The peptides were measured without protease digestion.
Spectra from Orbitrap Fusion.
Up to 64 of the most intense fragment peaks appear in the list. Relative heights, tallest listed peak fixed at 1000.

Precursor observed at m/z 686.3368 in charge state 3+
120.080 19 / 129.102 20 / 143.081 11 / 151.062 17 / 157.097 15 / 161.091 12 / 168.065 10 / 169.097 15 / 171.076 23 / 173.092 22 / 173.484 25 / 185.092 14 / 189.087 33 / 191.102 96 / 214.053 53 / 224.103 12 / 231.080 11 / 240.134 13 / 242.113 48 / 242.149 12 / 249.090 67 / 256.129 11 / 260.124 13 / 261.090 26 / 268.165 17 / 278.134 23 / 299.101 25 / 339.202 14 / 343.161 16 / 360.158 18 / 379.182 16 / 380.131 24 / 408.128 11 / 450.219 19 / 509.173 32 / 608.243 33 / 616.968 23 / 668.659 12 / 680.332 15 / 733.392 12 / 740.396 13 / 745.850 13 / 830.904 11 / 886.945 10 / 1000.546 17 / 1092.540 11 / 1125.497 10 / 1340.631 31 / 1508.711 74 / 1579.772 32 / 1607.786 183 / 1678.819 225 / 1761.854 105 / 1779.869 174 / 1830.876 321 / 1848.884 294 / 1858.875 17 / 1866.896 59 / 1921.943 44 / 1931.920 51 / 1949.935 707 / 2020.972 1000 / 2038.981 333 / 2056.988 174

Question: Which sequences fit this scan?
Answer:
- TM[Oxidation]MEVFLQEKSPAVATSTA (0.98)

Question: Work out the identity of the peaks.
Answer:
191.102: y2
278.134: y3
379.182: y4
450.219: y5
249.090: b2
380.131: b3
509.173: b4
608.243: b5
1125.497: b9
1340.631: b11
1508.711: b13
1607.786: b14
1678.819: b15
1779.869: b16
1866.896: b17
173.092: y2-H2O
260.124: y3-H2O
185.092: b2-CH4SO
231.080: b2-H2O
745.850: b13-H2O++
830.904: b15-H2O++
1761.854: b16-H2O
1848.884: b17-H2O
1949.935: b18-H2O
680.332: prec-H2O+++
2056.988: prec
161.091: TS-CO internal
169.097: PA internal
171.076: TS-H2O internal
189.087: TS internal
242.149: LQ internal
256.129: SPA internal
261.090: ME internal
268.165: PAV internal
339.202: PAVA internal
360.158: MEV internal
408.128: M[Oxidation]ME internal
120.080: immonium F

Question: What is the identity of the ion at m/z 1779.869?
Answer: m/z 1779.869 is identified as b16, representing the first 16 residues (TMMEVFLQEKSPAVAT), charge 1+.

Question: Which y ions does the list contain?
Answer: y2, y3, y4 and y5.